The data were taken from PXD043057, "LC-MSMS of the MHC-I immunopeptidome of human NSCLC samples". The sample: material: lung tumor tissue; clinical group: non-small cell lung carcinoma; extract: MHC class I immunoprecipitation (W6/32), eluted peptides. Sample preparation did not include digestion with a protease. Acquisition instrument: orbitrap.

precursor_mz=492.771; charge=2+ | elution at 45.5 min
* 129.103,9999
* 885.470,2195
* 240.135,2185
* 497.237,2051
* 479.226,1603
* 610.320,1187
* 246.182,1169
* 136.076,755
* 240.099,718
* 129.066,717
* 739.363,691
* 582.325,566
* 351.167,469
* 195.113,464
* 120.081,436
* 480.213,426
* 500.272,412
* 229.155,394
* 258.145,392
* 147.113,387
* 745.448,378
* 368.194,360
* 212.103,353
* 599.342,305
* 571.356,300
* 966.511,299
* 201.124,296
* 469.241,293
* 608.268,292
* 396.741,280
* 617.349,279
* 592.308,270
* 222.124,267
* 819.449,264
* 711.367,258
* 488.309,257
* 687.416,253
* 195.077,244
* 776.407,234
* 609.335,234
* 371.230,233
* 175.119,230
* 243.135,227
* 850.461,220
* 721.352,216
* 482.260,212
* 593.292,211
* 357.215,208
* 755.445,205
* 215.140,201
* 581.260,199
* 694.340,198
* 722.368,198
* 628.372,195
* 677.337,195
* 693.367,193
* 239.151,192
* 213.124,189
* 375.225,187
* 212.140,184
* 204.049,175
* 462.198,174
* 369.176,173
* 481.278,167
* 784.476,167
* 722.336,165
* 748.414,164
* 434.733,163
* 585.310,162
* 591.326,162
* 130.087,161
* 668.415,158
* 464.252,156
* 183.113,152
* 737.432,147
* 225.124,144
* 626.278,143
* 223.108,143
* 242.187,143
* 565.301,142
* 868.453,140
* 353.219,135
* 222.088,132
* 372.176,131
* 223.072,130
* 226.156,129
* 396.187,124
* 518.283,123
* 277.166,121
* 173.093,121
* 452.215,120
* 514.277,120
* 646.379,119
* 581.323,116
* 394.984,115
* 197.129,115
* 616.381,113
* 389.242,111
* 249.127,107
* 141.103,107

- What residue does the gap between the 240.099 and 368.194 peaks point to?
  The gap comes to 128.095. The residue that fits is lysine (K), residue mass 128.095.

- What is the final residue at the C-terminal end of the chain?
  Valine (V).

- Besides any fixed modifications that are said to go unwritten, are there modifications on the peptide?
  Yes, the peptide is modified: cyclisation to pyroglutamate on the N-terminus.

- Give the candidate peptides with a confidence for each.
  (-17.03)-QQKELEKV, 99%

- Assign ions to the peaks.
  212.10: a2
222.09: b2-H2O
223.07: b2-NH3
229.16: y2-NH3
240.10: b2
246.18: y2
351.17: b3-NH3
353.22: int. KEL-H2O
357.22: y3-H2O
368.19: b3
371.23: int. KEL
372.18: int. ELE
375.23: y3
469.24: a4
479.23: b4-H2O
480.21: b4-NH3
488.31: y4
497.24: b4
500.27: int. KELE
582.33: a5
592.31: b5-H2O
593.29: b5-NH3
599.34: y5-H2O
610.32: b5
617.35: y5
711.37: a6
721.35: b6-H2O
722.34: b6-NH3
739.36: b6
745.45: y6

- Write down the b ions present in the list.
  b2, b3, b4, b5 and b6.

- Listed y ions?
  y2, y3, y4, y5 and y6.